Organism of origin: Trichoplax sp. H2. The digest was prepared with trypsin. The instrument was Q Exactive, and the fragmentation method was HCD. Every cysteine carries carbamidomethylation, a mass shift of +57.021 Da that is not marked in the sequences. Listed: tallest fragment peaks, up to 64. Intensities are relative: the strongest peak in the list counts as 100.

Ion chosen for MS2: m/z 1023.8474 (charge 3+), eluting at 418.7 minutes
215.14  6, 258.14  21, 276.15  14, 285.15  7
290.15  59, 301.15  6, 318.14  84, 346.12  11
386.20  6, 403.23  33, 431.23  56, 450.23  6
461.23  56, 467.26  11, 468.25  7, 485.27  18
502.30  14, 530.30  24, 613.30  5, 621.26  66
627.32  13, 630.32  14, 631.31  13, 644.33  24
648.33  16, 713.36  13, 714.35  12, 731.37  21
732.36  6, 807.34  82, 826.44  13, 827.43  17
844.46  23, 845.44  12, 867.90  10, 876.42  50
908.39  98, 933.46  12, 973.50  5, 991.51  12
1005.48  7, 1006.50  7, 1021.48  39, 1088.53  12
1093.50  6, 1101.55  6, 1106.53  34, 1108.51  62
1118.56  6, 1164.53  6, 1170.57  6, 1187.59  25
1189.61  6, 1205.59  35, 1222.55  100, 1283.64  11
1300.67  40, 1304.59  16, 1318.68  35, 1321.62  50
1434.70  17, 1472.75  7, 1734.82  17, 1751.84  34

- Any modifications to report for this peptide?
  No, there is none to report.

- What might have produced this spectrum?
  TVGNLYTLEDVLPGYLVNSLTWCGQEK (near certain, 99%)

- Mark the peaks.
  [(276.15, "y2"), (461.23, "y4"), (621.26, "y5"), (807.34, "y6"), (908.39, "y7"), (1021.48, "y8"), (1108.51, "y9"), (1222.55, "y10"), (1321.62, "y11"), (1434.70, "y12"), (1751.84, "y15"), (876.42, "y15^2+"), (258.14, "b3"), (485.27, "b5"), (648.33, "b6"), (991.51, "b9"), (1106.53, "b10"), (1318.68, "b12"), (1472.75, "b14"), (386.20, "y3-18"), (1304.59, "y11-17"), (1734.82, "y15-17"), (867.90, "y15-17^2+"), (467.26, "b5-18"), (468.25, "b5-17"), (630.32, "b6-18"), (631.31, "b6-17"), (731.37, "b7-18"), (844.46, "b8-18"), (845.44, "b8-17"), (973.50, "b9-18"), (1088.53, "b10-18"), (1187.59, "b11-18"), (1300.67, "b12-18"), (215.14, "internal TL"), (285.15, "internal GNL"), (301.15, "internal VNS"), (318.14, "internal PGY"), (346.12, "internal CGQ"), (431.23, "internal LPGY"), (530.30, "internal PGYLV"), (644.33, "internal PGYLVN")]

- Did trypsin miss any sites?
  No.

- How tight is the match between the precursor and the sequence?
  Calculated m/z: 1023.8461; error: +1.3 ppm.

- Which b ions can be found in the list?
  b3, b5, b6, b9, b10, b12 and b14.